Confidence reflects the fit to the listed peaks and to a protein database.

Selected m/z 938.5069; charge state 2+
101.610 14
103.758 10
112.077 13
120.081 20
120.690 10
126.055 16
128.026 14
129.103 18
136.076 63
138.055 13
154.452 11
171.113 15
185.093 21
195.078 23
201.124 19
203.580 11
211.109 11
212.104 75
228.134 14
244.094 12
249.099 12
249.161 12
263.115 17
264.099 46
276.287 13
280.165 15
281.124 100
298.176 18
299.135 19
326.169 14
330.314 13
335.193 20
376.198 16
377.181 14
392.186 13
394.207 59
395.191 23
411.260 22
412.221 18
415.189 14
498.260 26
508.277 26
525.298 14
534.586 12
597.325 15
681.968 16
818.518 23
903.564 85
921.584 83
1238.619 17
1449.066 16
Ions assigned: 129.103 y1-H2O; 136.076 immonium Y; 171.113 internal-LG; 185.093 internal-PS; 195.078 b2-NH3; 201.124 internal-SL; 212.104 b2; 228.134 internal-GAV; 280.165 internal-PSL-H2O; 281.124 b3-H2O; 298.176 internal-PSL; 299.135 b3; 335.193 y3; 394.207 b4-H2O; 395.191 b4-NH3; 411.260 internal-PSLL; 412.221 b4; 498.260 y4; 508.277 b5-NH3; 525.298 b5; 597.325 y5; 1238.619 y12
What it could be:
1. NPSLLLGAVDGIEVYSTK, probability 90%
Modified residues: none; Formula: C84H138N20O28; Theoretical neutral mass: 1874.9989 Da; Precursor mass error: +0.2 ppm; Backbone bonds with an ion: 8 of 17; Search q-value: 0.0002; Residues the ladder does not order: N1-P2, G7-E13, S16-K18

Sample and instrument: Enzyme: trypsin. The measurements used Q Exactive as the mass spectrometer and HCD for fragmentation.